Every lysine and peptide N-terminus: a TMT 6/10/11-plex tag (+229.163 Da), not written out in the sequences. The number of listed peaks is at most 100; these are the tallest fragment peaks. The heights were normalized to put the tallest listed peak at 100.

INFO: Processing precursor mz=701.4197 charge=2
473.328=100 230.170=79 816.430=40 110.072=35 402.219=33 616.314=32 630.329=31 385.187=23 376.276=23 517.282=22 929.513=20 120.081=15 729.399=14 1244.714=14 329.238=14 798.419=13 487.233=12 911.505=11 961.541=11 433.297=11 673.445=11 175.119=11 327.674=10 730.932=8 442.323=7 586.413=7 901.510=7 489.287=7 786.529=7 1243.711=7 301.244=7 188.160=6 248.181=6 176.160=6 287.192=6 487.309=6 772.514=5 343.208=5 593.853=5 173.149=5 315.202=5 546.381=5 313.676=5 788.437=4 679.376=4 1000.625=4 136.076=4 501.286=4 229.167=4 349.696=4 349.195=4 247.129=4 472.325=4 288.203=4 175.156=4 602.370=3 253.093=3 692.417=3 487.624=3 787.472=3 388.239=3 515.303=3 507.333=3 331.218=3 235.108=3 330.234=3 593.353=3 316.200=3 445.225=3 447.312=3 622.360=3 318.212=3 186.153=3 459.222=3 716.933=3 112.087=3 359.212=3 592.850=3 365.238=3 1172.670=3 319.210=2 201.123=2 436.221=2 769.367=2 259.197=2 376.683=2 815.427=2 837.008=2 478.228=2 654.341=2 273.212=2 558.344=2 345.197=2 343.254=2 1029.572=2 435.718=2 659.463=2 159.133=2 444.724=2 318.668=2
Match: GDVDISLPK, 0.60 or GDLDVSIPK, 0.30
The evidence is split between these peptides.
Observed mass: 1400.825 Da
Fragment annotation (top candidate): 230.170 is cleaved tag; 259.197 is a1; 287.192 is b1; 376.276 is y1; 402.219 is b2; 473.328 is y2; 501.286 is b3; 586.413 is y3; 616.314 is b4; 673.445 is y4; 692.417 is prec-H2O++; 729.399 is b5; 786.529 is y5; 788.437 is a6; 798.419 is b6-H2O; 816.430 is b6; 911.505 is b7-H2O; 929.513 is b7; 1000.625 is y7
Likely also present: TGEHDFGAAFDGDGDRNM(+15.99)ILGK [z=4] - 388.239 is b2; 433.297 is y2; 517.282 is b3; 546.381 is y3; 654.341 is b4; 659.463 is y4; 769.367 is b5

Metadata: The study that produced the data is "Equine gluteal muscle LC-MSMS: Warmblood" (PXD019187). The sample under study is from Equus caballus. Experimental condition: strain: Warmblood; material: gluteus medius muscle; mixed groups: myofibrillar myopathy and control horses in one TMT10 set; extract: RIPA buffer protein extract, tryptic peptides. The proteins had been digested by trypsin. Instrument: Q Exactive HF.